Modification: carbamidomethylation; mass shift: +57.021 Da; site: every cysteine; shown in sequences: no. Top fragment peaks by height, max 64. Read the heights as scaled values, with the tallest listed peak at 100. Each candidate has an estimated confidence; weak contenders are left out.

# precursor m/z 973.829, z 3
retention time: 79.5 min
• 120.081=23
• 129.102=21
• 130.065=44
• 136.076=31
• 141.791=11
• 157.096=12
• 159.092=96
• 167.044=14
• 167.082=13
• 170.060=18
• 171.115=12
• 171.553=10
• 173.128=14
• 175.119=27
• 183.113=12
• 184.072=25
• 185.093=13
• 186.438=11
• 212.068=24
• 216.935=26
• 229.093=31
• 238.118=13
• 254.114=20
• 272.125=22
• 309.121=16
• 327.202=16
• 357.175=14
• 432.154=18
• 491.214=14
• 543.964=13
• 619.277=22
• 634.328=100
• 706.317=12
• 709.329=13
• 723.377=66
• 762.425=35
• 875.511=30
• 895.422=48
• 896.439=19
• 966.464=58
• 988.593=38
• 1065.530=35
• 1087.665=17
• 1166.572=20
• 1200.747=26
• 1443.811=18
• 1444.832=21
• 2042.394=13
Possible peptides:
1. NNPSSCPTYEQVVQDLVLLKPFTNR (0.90)
Mods: only the fixed ones
Molecular formula: C128H203N35O41S
Share of listed intensity explained: 41%
Bonds covered: 8 of 24
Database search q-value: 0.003
Protein match: glucan endo-1,3-beta-D-glucosidase (PROFUN_11188, A0A2P6NAT7)
Measured neutral mass: 2918.465 Da
Residues whose order the peaks leave open: P3-D15, P21-N24
Assigned peaks:
y5: 634.328
y8: 988.593
y6: 762.425
Imm-Y: 136.076
b2: 229.093
y7: 875.511
y1: 175.119
y10: 1200.747
b2-NH3: 212.068
Imm-F: 120.081
int. PSS: 272.125
int. PSS-H2O: 254.114
int. PSSC: 432.154
y9: 1087.665
int. QVV: 327.202
b3-NH3: 309.121
int. EQV: 357.175
int. PTYE: 491.214

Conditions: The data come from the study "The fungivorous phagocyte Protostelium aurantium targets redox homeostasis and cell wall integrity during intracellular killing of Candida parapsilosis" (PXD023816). Organisms in this study: Lodderomyces parapsilosis and Planoprotostelium fungivorum. Peptides were produced with trypsin as the protease. The measurements were made on Q Exactive HF.